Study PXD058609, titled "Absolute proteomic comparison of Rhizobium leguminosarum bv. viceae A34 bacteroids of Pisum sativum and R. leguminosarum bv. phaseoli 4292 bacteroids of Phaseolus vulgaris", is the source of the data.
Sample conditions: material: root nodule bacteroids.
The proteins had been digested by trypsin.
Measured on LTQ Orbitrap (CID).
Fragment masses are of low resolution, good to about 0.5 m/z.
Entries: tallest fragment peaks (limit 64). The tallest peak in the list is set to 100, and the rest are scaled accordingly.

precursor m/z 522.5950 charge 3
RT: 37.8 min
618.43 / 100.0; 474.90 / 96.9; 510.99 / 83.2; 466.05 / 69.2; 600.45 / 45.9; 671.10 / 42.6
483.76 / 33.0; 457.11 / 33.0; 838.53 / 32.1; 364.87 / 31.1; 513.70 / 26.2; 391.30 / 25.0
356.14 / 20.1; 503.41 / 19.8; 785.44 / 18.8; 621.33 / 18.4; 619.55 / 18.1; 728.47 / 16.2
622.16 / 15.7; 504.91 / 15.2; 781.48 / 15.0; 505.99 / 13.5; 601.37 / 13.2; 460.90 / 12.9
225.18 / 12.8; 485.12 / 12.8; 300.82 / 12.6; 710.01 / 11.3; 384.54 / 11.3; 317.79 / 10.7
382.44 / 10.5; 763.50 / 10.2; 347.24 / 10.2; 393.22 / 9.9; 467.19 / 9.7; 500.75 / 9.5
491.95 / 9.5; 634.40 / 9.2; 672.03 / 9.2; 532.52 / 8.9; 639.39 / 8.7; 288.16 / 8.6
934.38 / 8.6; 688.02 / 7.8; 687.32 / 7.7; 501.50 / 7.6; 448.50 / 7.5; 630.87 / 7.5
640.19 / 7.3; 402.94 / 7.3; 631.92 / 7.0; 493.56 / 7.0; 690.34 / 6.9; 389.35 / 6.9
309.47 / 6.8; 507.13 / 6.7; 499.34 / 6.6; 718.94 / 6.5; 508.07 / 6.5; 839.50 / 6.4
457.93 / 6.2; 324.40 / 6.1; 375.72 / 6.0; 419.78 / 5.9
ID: LRNTDQGYDNTLR - 0.99
Precursor mass error: +2.4 ppm
Bond coverage: 7 of 12
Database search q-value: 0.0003
Measured neutral mass: 1564.763 Da
Ions assigned: y2 at 288.16, b5²⁺ at 300.82, b6²⁺ at 364.87, y6-H2O²⁺ at 382.44, y3 at 389.35, y6²⁺ at 391.30, b7²⁺ at 393.22, y7²⁺ at 419.78, b8-H2O²⁺ at 466.05, b8²⁺ at 474.90, y8²⁺ at 483.76, y4 at 503.41, b9²⁺ or y9-H2O²⁺ at 532.52, b5 at 600.45, y5 at 618.43, y5 iso1 at 619.55, b11-H2O²⁺ at 630.87, b6 at 728.47, y6-H2O at 763.50, y6 at 781.48, b7 at 785.44, y7 at 838.53, y7 iso1 at 839.50